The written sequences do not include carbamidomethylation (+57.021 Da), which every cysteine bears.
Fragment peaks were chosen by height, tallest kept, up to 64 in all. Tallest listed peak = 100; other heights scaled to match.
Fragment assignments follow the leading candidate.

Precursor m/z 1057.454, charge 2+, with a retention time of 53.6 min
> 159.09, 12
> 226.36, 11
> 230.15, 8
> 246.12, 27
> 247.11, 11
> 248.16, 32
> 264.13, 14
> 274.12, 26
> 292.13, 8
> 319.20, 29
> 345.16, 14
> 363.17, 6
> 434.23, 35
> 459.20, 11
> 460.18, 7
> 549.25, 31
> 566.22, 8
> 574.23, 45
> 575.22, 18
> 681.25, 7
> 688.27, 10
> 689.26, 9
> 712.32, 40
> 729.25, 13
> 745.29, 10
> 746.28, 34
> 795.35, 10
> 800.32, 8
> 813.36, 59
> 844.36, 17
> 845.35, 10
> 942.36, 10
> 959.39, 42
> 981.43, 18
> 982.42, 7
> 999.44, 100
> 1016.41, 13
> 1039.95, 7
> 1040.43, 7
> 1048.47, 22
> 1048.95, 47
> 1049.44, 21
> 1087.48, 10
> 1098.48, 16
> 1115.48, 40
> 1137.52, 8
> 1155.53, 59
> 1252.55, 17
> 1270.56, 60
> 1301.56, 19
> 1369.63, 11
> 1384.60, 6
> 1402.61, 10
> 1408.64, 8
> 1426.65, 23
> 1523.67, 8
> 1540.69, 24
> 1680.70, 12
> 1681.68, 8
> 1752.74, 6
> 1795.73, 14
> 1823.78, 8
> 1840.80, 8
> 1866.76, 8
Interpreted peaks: y_2 248.16, y_3 319.20, y_4 434.23, y_5 549.25, y_6 712.32, y_7 813.36, y_8 999.44, y_10 1155.53, y_11 1270.56, y_12 1369.63, y_13 1426.65, y_14 1540.69, b_2 292.13, b_3 363.17, b_5 574.23, b_6 688.27, b_7 745.29, b_8 844.36, b_9 959.39, b_10 1016.41, b_11 1115.48, b_12 1301.56, b_13 1402.61, b_15 1680.70, b_16 1795.73, b_17 1866.76, y_2-H2O 230.15, y_7-H2O 795.35, y_8-H2O 981.43, y_8-NH3 982.42, y_10-H2O 1137.52, y_11-H2O 1252.55, y_13-H2O 1408.64, y_14-NH3 1523.67, b_2-H2O 274.12, b_3-H2O 345.16, b_4-H2O 459.20, b_4-NH3 460.18, b_9-NH3 942.36, b_13-H2O 1384.60, a_2 264.13, a_11 1087.48, precursor-NH3++ 1048.95, immonium W 159.09
Peptide: QYAND[Dehydrated]NGVDGVWTYDDATK, probability 50%; alternatively QYANDNGVD[Dehydrated]GVWTYDDATK, probability 40%
Localization is not certain.
Source protein: Immunoglobulin G-binding protein G (spg, P06654)
Position in protein: 328-346
Measured neutral mass: 2112.893 Da

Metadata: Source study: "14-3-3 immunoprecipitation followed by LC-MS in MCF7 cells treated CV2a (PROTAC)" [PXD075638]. Taxon: Homo sapiens. Experimental condition: strain: MCF7; material: cells; extract: pan-14-3-3 immunoprecipitation. The enzyme used for digestion was trypsin. Measured on Orbitrap Exploris 480 (HCD).